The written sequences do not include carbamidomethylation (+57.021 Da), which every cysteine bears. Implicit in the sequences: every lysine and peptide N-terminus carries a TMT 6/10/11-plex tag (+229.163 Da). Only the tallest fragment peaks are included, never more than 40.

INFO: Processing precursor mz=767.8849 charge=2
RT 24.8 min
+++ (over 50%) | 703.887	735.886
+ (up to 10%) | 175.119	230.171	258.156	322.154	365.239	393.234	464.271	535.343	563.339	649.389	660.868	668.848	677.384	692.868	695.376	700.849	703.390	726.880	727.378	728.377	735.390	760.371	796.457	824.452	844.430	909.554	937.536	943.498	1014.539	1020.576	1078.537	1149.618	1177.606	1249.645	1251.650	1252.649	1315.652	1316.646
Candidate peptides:
* YAVNFLM[Oxidation]EM[Oxidation]R, probability 90%
Modified residues: oxidation on M7 and oxidation on M9 | Precursor error: +1.9 ppm | Intensity explained: 43% | Source protein: Flagellar associated protein (CHLRE_14g614850v5, A0A2K3CXH6) | Location: 1716-1725 | Precursor neutral mass: 1533.755 Da
Ion assignments: prec-CH4SO++ at 735.886; b_5+ at 824.452; cleaved tag at 230.171; b_6+ at 937.536; b_4+ at 677.384; a_5+ at 796.457; y_2-CH4SO+ at 258.156; b_1+ at 393.234; b_2+ at 464.271; b_8-CH4SO+ at 1149.618; b_3+ at 563.339; a_1+ at 365.239; y_1+ at 175.119; y_9-CH4SO+ at 1078.537; b_7-CH4SO+ at 1020.576; y_2+ at 322.154; a_3+ at 535.343; a_4+ at 649.389

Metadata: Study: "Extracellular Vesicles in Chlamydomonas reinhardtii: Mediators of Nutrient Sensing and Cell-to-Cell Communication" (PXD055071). The biological source of the sample is Chlamydomonas reinhardtii. Sample conditions: material: extracellular vesicles from culture medium. Digested with trypsin. Which instrument and fragmentation? Orbitrap Fusion and HCD.